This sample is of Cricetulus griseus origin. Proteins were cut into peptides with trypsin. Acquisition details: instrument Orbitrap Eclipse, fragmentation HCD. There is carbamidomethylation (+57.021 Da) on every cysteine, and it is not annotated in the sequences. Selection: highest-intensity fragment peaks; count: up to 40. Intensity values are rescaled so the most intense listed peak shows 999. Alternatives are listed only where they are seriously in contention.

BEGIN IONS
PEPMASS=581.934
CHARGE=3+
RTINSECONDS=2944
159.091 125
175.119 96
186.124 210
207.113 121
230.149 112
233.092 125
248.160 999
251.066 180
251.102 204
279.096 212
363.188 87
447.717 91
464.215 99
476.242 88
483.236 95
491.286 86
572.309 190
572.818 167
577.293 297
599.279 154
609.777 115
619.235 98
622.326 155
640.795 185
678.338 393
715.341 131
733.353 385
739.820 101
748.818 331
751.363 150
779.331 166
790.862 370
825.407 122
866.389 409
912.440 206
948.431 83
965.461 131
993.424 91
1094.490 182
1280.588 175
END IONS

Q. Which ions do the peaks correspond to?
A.
- 248.160: y(2)
- 363.188: y(3)
- 491.286: y(4)
- 622.326: y(5)
- 751.363: y(6)
- 866.389: y(7)
- 965.461: y(8)
- 483.236: y(8)++
- 1094.490: y(9)
- 1280.588: y(10)
- 640.795: y(10)++
- 733.353: y(12)++
- 790.862: y(13)++
- 279.096: b(2)
- 464.215: b(4)
- 779.331: b(6)
- 993.424: b(8)
- 748.818: b(12)++
- 230.149: y(2)-H2O
- 948.431: y(8)-NH3
- 739.820: b(12)-H2O++
- 251.102: a(2)
- 186.124: internal-GK
- 159.091: Imm-W

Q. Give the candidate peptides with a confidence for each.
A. YDGKWEVDEMKDTK, 0.99

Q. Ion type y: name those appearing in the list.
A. y2, y3, y4, y5, y6, y7, y8, y9, y10, y12 and y13.

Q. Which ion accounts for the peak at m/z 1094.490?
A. The peak at m/z 1094.490 is assigned to y(9), which represents the last 9 residues (EVDEMKDTK), charge 1+.